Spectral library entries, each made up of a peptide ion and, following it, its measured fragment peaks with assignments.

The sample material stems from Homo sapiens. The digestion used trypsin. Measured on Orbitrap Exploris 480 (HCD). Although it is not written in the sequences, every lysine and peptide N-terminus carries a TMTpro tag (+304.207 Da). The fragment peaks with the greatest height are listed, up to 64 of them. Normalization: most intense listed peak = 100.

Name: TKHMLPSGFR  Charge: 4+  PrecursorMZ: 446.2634
110.071|100% (imm(H))
112.087|3% (imm(R-NH3))
113.071|4%
115.087|3%
120.081|15% (imm(F))
136.076|3%
149.045|3%
157.097|3% (int. PS-CO)
158.092|6% (y1-NH3)
166.965|3%
168.961|3%
175.119|15% (y1)
177.102|3%
180.632|2%
185.092|3% (int. PS)
207.643|8%
217.137|3%
221.640|6%
224.103|3% (int. PSG-H2O)
230.170|8%
242.113|4% (int. PSG)
247.111|3%
282.150|4% (y5^2+)
305.214|25% (cleaved tag)
316.548|11%
322.172|5%
325.879|7% (b3^3+)
342.019|3%
359.028|3%
360.028|7%
360.256|2%
361.026|3%
361.187|4%
363.562|6%
379.209|4% (y3)
388.253|5%
388.288|14%
397.772|3%
405.788|16%
406.262|7% (b1)
414.278|4%
419.284|7%
419.786|66% (b2^2+)
423.289|3%
436.254|7%
442.273|14%
449.215|3% (y4-NH3)
451.320|30%
452.250|12%
461.304|3%
466.241|15% (y4)
474.317|13%
487.814|3%
488.315|30% (b3^2+)
522.826|3%
531.341|4%
545.283|3% (y5-H2O)
546.264|7% (y5-NH3)
563.293|46% (y5)
582.360|10%
639.382|3%
676.377|7% (y6)
755.337|3%
807.419|3% (y7)
Estimated probability: 0.99

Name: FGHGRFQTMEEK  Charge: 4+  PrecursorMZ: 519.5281
110.071|100% (imm(H))
112.087|9% (imm(R-NH3))
115.087|6%
116.071|5%
120.081|14% (imm(F))
136.076|8%
158.092|10%
167.082|13%
175.119|52%
185.092|7%
195.076|8%
213.087|7%
230.170|24%
232.177|5%
233.095|9%
233.180|9%
246.156|25%
299.062|9%
305.214|59% (cleaved tag)
323.225|12%
369.544|20%
376.252|8%
378.876|12% (b7^3+)
388.288|15%
390.304|17%
392.897|10%
403.227|5%
403.561|5%
406.262|6%
406.554|7%
418.298|43%
430.246|7% (b5^2+)
436.256|6%
451.320|47% (y1)
452.283|7% (b1)
454.277|8%
475.320|18%
491.316|5%
503.780|6% (b6^2+)
509.304|22% (b2)
547.341|28%
553.345|8%
553.812|7%
562.348|8% (y2-H2O)
567.810|21% (b7^2+)
574.388|17%
580.363|19% (y2)
596.317|8%
604.336|16%
609.329|13% (b8-H2O^2+)
618.334|14% (b8^2+)
637.842|5%
681.403|7%
687.472|7%
691.393|7% (y3-H2O)
709.405|11% (y3)
750.414|5%
876.473|9%
877.473|24%
880.483|13%
881.488|18%
882.493|22%
884.483|7%
1244.656|5%
Estimated probability: 0.99

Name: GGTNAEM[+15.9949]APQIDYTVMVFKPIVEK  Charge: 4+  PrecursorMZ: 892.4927
110.071|15%
115.087|22%
120.081|31% (imm(F))
136.076|30% (imm(Y))
169.097|16%
169.134|12%
175.119|37%
183.149|14%
198.124|17%
201.124|15%
226.119|100%
230.170|32%
233.181|13%
277.085|15%
296.197|23%
305.215|76% (cleaved tag)
314.208|20%
339.203|25% (int. PQI)
353.196|15%
362.237|14% (b1)
374.138|12%
388.288|59%
406.263|16%
417.718|15%
449.305|47%
451.320|68% (y1)
454.229|49% (int. PQID)
461.304|21%
491.235|17%
520.305|14% (b3)
576.332|13%
580.361|29% (y2)
622.352|15%
622.868|16%
634.348|58% (b4)
635.335|12%
661.441|17% (y6^2+)
664.367|11%
679.431|28% (y3)
689.417|12%
693.425|19%
705.385|46% (b5)
706.369|42%
734.972|16% (y7^2+)
756.447|12%
768.423|15%
772.452|12%
777.448|21%
790.466|12%
810.486|14% (int. MVFK)
819.451|16%
826.453|14%
826.953|20%
834.427|76% (b6)
850.030|11% (y9^2+)
889.567|97% (y5)
917.467|19% (b7-CH4SO)
924.509|13%
981.462|40% (b7)
985.524|12%
988.504|20% (b8-CH4SO)
1024.507|15% (a8)
1052.503|80% (b8)
1244.728|58%
Estimated probability: 0.99

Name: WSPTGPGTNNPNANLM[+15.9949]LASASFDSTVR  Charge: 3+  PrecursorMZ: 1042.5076
110.134|12%
112.051|21%
112.087|16% (imm(R-NH3))
115.087|15%
120.081|52% (imm(F))
136.076|42%
158.093|14% (y1-NH3)
167.081|15%
171.113|13%
175.119|100% (y1)
185.092|15%
186.087|25%
212.103|58% (int. GPG)
224.009|11%
226.667|15%
230.171|44%
233.181|26%
257.124|18%
283.140|24% (int. PNA)
305.215|48% (cleaved tag)
344.109|13%
388.287|22%
390.304|14%
409.219|11%
418.298|27%
451.321|19%
462.267|48% (y4)
463.298|22% (a1)
466.310|12%
467.189|13%
491.294|47% (b1)
514.226|22%
529.345|13%
578.326|38% (b2)
649.349|14%
707.856|13%
726.324|14%
736.376|12%
744.349|14%
776.427|30% (b4)
811.394|22% (y7)
833.446|30% (b5)
882.430|23% (y8)
936.199|13%
969.463|27% (y9)
986.438|12%
987.434|15%
994.251|13%
1040.499|31% (y10)
1077.725|19%
1153.578|18% (y11)
1154.585|22% (y11 isotope)
1202.611|14% (b9)
1236.627|25% (y12-CH4SO)
1316.653|14% (b10)
1414.703|12%
1535.783|16%
1564.391|13%
1712.787|14%
1867.873|12%
1928.886|20%
1929.847|11%
2469.059|30%
2633.750|13%
Estimated probability: 0.99

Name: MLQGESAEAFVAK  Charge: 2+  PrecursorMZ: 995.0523
110.071|20%
112.087|8%
115.087|16%
116.071|10%
120.081|25% (imm(F))
136.076|26%
141.066|9%
155.082|24%
167.118|13%
169.098|13%
169.134|15%
173.150|10%
175.119|58%
181.097|10%
183.149|11%
195.113|14%
226.119|20%
226.664|14%
230.170|66%
232.177|9%
233.129|11%
233.180|33%
245.096|13%
252.134|10%
305.214|83% (cleaved tag)
323.172|8%
323.225|18%
388.287|16%
390.304|14%
408.260|21% (a1)
418.299|17%
419.257|10%
433.273|13%
436.255|52% (b1)
440.252|8%
451.320|100% (y1)
507.292|19%
522.357|41% (y2)
532.341|20%
549.338|36% (b2)
564.403|15%
607.322|10%
617.242|10%
621.426|11% (y3)
649.407|9% (a3)
677.398|23% (b3)
704.418|13%
706.442|43%
760.436|9%
808.391|34%
863.463|9% (b5)
864.457|10%
890.908|9%
899.410|14%
899.915|19%
921.484|13%
931.911|10%
950.494|10% (b6)
1150.578|22% (b8)
1173.216|9%
1221.606|9% (b9)
1357.646|13%
1368.679|12% (b10)
1833.983|12%
Estimated probability: 0.99

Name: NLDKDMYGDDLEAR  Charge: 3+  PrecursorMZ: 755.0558
110.071|27%
112.087|9% (imm(R-NH3))
114.066|8%
115.087|9%
116.071|10%
120.081|10%
136.076|50% (imm(Y))
157.109|7% (y1-H2O)
158.092|20% (y1-NH3)
173.150|10%
175.119|74% (y1)
226.666|10%
229.130|12% (y2-NH3)
230.170|59%
232.177|12%
233.180|30%
246.156|100% (y2)
305.215|49% (cleaved tag)
323.225|9%
376.251|10%
388.288|20%
404.283|18%
419.258|19% (b1)
451.320|44%
475.321|14%
488.283|82% (y4)
497.812|17%
532.341|7% (b2)
548.373|34%
582.360|9%
597.853|59% (b5^2+)
603.310|71% (y5)
619.373|20% (a3)
632.362|19%
643.350|8%
647.370|23% (b3)
653.399|17%
661.456|13%
663.372|13% (b6^2+)
700.326|7% (y6-H2O)
703.431|10%
775.358|15% (y7)
834.482|8%
888.444|10% (b10^2+)
917.511|10%
938.421|11% (y8)
944.573|16%
1037.575|7%
1039.581|9%
1040.584|9%
1069.461|69% (y9)
1167.466|6% (y10-NH3)
1184.490|14% (y10)
1348.671|7%
1351.682|6%
1352.690|7%
1353.693|10%
1456.654|7%
1461.672|9%
1462.672|9%
1925.857|8%
1942.880|14%
1950.905|7%
1952.908|15%
Estimated probability: 0.99